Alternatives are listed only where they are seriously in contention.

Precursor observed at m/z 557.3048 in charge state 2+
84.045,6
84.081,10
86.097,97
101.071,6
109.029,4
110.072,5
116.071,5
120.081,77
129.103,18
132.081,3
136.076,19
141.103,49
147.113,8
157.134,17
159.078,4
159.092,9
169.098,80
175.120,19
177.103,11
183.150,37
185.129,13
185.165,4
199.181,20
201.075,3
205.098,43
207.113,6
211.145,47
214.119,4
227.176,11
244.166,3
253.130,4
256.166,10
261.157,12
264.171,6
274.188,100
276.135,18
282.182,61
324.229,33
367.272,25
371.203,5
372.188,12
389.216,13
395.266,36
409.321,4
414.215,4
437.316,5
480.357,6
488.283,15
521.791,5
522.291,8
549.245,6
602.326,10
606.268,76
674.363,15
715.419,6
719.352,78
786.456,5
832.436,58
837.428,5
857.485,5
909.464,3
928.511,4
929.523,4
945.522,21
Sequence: APLLIGC[+57.0215]DVR
Reliability: medium, 80%
Other possibilities: APLIIGC[+57.0215]DVR (very low, 5%)
The I/L forms fit the peaks equally well.
Ions assigned (top candidate):
84.045,6 (?)
84.081,10 (?)
86.097,97 (L/I immonium)
101.071,6 (?)
109.029,4 (?)
110.072,5 (?)
116.071,5 (?)
120.081,77 (?)
129.103,18 (?)
132.081,3 (?)
136.076,19 (?)
141.103,49 (a2)
147.113,8 (?)
157.134,17 (?)
159.078,4 (?)
159.092,9 (?)
169.098,80 (b2)
175.120,19 (y1)
177.103,11 (?)
183.150,37 (int(PL-CO))
185.129,13 (?)
185.165,4 (?)
199.181,20 (int(LL-CO))
201.075,3 (?)
205.098,43 (?)
207.113,6 (?)
211.145,47 (int(PL))
214.119,4 (?)
227.176,11 (int(LL))
244.166,3 (?)
253.130,4 (?)
256.166,10 (?)
261.157,12 (?)
264.171,6 (b3-H2O)
274.188,100 (y2)
276.135,18 (?)
282.182,61 (b3)
324.229,33 (int(PLL))
367.272,25 (a4)
371.203,5 (y3-H2O)
372.188,12 (y3-NH3)
389.216,13 (y3)
395.266,36 (b4)
409.321,4 (?)
414.215,4 (?)
437.316,5 (int(PLLI))
480.357,6 (?)
488.283,15 (?)
521.791,5 (y9^2)
522.291,8 (?)
549.245,6 (y4)
602.326,10 (?)
606.268,76 (y5)
674.363,15 (?)
715.419,6 (?)
719.352,78 (y6)
786.456,5 (?)
832.436,58 (y7)
837.428,5 (?)
857.485,5 (?)
909.464,3 (?)
928.511,4 (?)
929.523,4 (?)
945.522,21 (y8)
Looks chimeric with: FGAYWVQGGK (2+), giving 147.113 y1 | 205.098 b2 | 261.157 y3 | 276.135 b3 | 488.283 y5 | 674.363 y6 | 837.428 y7

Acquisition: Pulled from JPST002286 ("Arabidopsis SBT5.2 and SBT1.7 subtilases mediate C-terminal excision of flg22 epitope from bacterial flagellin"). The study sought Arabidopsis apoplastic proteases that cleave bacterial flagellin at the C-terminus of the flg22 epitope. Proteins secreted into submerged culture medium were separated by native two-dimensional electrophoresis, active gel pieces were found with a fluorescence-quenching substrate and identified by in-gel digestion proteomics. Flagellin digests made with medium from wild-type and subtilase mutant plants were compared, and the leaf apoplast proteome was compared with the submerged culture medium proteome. The sample: organism: Arabidopsis thaliana; strain: Columbia; material: submerged culture medium; genotype: wild type; medium: B5 liquid medium with 1% sucrose; extract: Lys-C/trypsin digest. The digesting enzyme was trypsin. Instrument: Q Exactive (fragmentation by HCD).